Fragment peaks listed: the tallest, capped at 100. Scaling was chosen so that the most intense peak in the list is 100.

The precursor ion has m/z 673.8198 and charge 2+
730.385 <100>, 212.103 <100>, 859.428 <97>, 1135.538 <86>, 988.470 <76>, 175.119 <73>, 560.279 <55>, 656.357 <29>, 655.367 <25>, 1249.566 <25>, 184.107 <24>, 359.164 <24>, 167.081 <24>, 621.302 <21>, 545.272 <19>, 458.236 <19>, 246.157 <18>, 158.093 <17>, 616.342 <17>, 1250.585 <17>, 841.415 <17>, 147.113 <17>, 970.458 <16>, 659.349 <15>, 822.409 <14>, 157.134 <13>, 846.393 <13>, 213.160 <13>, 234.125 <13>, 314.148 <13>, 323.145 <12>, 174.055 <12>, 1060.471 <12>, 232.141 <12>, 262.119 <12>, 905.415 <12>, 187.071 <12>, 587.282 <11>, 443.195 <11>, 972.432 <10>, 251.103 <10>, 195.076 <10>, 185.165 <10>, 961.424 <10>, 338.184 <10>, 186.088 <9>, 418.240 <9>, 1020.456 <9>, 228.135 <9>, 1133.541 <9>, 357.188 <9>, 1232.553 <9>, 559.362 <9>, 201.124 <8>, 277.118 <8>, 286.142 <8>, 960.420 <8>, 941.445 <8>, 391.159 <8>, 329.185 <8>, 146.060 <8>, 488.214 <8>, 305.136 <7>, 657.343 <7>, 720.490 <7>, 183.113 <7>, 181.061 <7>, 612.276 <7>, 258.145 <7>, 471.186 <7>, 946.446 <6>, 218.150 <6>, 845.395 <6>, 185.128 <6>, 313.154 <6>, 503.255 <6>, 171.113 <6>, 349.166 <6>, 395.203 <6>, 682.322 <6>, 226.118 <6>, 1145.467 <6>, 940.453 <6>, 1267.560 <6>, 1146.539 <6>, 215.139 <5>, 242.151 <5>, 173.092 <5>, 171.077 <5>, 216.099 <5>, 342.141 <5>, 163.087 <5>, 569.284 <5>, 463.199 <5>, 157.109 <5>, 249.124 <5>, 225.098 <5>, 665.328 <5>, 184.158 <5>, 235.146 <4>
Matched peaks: y1 +R = 175.119, y2 +G = 232.141, y4 +SV = 418.240, y6 +PT = 616.342, y8 +GG = 730.385, y9 +E = 859.428, y10 +E = 988.470, y11 +F = 1135.538, b2 +PN = 212.103, b4 +FE = 488.214, y1-H2O = 157.109, y1-NH3 = 158.093, y9-H2O = 841.415, y10-H2O = 970.458, y12-NH3 = 1232.553, b2-NH3 = 195.076, b3-NH3 = 342.141, b4-NH3 = 471.186, a2 = 184.107, int(EG) = 187.071, int(NF-CO) = 234.125, int(FE-CO) = 249.124, int(NF) = 262.119, int(FE) = 277.118, int(PTS) = 286.142, int(NFE) = 391.159
What it could be: {"PNFEEGGPTSVGR": "very strong"}
Mods: none
Elemental formula: C57H87N17O21
Monoisotopic mass: 1345.6262 Da
Precursor error: -0.9 ppm
Backbone bonds with an ion: 8 of 12
From protein: GRB10-interacting GYF protein 2 (GIGYF2, Q6Y7W6)
Protein's organism: Homo sapiens
Precursor neutral mass: 1345.625 Da
Stretches of unproven order: P1-N2, P8-T9, S10-V11

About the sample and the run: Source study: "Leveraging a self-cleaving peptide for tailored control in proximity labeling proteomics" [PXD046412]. The biological material was derived from Homo sapiens. Recorded for this sample: material: cells; extract: streptavidin pull-down of biotinylated proteins. Digestion protease: trypsin. Run on Q Exactive HF. Fragments with a clear isotope pattern were recalculated as singly charged ions.